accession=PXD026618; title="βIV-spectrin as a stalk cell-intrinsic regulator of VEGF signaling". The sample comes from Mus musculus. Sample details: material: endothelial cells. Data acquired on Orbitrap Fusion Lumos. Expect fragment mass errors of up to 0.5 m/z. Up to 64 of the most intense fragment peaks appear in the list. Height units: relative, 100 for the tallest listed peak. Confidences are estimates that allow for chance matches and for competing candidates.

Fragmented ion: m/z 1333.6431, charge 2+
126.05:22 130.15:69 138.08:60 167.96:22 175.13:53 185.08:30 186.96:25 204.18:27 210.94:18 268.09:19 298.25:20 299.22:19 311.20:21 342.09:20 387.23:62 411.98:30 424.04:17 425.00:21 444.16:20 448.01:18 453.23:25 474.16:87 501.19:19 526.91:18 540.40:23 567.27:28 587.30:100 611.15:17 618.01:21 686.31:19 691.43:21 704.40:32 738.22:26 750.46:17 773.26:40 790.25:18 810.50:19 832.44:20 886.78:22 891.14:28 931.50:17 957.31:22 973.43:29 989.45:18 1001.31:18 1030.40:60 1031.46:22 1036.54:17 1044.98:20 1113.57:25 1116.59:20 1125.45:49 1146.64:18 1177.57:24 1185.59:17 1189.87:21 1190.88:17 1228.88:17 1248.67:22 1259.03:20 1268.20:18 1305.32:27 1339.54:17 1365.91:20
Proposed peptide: ITTQSPLNQSSM(ox)NAM(ox)GSLSVLSPDR
Est. probability: 99%
Precursor mass error: +1.1 ppm
Matched intensity: 34%
Bonds covered: 11 of 24
Protein: Stalled ribosome sensor GCN1 (Gcn1, E9PVA8)
Species: Mus musculus
Neutral mass: 2665.272 Da
Order not shown by the fragments: I1-Q4, S5-N13, S17-L18, P23-D24
Matched peaks: 175.13 y1 | 186.96 a2 | 298.25 b3-H2O | 387.23 y3 | 444.16 b4 | 474.16 y4 | 587.30 y5 | 611.15 b6-NH3 | 686.31 y6 | 773.26 y7 | 973.43 y9 | 1030.40 y10 | 1031.46 y10 iso1 | 1177.57 y11 | 1248.67 y12